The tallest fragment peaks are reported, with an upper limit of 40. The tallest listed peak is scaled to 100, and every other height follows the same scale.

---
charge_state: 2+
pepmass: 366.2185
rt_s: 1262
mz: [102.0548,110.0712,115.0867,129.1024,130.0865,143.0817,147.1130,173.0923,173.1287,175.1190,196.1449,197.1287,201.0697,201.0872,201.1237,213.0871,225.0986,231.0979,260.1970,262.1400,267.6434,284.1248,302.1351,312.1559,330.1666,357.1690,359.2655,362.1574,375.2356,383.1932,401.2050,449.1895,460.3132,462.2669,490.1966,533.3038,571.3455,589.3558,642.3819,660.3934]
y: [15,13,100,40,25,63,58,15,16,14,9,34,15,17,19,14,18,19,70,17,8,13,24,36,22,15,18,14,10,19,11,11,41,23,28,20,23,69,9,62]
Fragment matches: y1 +K = 147.1130; y2 +L = 260.1970; y3 +V = 359.2655; y4 +T = 460.3132; y5 +E = 589.3558; y6 +A = 660.3934; b2 +AA = 143.0817; y1-H2O = 129.1024; y1-NH3 = 130.0865; y5-H2O = 571.3455; y6-H2O = 642.3819; a2 = 115.0867; AE-CO internal = 173.0923; TV-CO internal = 173.1287; AE internal = 201.0872; TV internal = 201.1237; ET-H2O internal = 213.0871; ET internal = 231.0979; AET-H2O internal = 284.1248; AET internal = 302.1351; ETV-H2O internal = 312.1559; ETV internal = 330.1666; AETV internal = 401.2050; imm(E) = 102.0548
Leading candidate: AAETVLK (99%)
PTMs: none; Precursor error: -0.1 ppm; Cleavages seen: 6 of 6; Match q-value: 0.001; Source protein: Methionine--tRNA ligase, cytoplasmic (MARS1, P56192); Residues: 185-191; Neutral mass: 730.422 Da; Residues the ladder does not order: none

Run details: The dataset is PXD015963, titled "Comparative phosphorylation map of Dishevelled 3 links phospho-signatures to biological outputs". Species of origin: Homo sapiens. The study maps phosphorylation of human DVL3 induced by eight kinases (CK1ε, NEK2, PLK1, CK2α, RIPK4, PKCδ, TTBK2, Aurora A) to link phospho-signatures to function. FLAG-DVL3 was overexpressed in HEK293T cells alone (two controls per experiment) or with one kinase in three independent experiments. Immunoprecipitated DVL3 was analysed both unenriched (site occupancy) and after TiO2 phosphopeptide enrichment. Sample details: strain: HEK293T; material: cells, anti-FLAG immunoprecipitate (DVL3 gel band); genotype: FLAG-DVL3 overexpression; treatment: TTBK2 co-expression; extract: unenriched digest. The digest was prepared with trypsin. Instrument used: LTQ Orbitrap Elite. Fragmentation used: HCD.